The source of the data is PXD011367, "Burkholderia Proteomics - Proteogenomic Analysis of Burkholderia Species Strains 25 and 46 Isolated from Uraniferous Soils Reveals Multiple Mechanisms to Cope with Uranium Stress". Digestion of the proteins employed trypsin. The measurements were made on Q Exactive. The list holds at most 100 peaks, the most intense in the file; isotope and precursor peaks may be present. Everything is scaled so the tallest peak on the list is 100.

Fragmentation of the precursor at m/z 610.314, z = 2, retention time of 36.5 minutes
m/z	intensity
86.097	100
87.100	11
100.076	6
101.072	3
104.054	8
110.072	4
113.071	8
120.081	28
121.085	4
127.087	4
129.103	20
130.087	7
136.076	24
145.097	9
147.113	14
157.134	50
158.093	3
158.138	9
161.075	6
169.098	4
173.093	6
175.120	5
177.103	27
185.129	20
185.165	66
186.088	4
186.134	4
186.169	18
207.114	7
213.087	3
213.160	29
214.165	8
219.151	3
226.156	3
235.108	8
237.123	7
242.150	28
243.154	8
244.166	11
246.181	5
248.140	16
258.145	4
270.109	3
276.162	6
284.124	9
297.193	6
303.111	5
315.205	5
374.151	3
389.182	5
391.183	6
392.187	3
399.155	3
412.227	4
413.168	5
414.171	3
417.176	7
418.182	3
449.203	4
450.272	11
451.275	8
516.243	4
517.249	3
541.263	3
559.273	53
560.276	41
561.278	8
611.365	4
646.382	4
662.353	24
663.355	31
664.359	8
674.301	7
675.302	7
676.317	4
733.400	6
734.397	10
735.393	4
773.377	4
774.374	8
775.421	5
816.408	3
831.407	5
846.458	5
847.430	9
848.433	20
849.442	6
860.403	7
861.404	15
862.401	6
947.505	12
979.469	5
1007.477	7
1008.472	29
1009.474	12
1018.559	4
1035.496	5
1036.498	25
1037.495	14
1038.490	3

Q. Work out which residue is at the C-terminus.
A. K, lysine.

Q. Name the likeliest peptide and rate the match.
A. ALGMNAPDGFVK - near certain, 98%

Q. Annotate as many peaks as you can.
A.
  147.11 y(1)
  246.18 y(2)
  450.27 y(4)
  662.35 y(6)
  847.43 y(8)
  1035.50 y(10)
  185.13 b(2)
  242.15 b(3)
  129.10 y(1)-H2O
  130.09 y(1)-NH3
  157.13 a(2)
  270.11 internal-PDG
  284.12 internal-APD
  303.11 internal-GMN
  374.15 internal-GMNA
  417.18 internal-PDGF
  516.24 internal-PDGFV
  86.10 imm(L/I)
  104.05 imm(M)
  120.08 imm(F)
  87.10 imm(L/I) isotope
  121.09 imm(F) isotope
  158.14 a(2) isotope
  186.13 b(2) isotope
  243.15 b(3) isotope
  418.18 internal-PDGF isotope
Probable co-eluting peptide: IVFSVDPADEK [z=2] - b(2) 213.16, y(3) 391.18, y(5) 559.27, y(6) 674.30, y(8) 860.40, y(9) 1007.48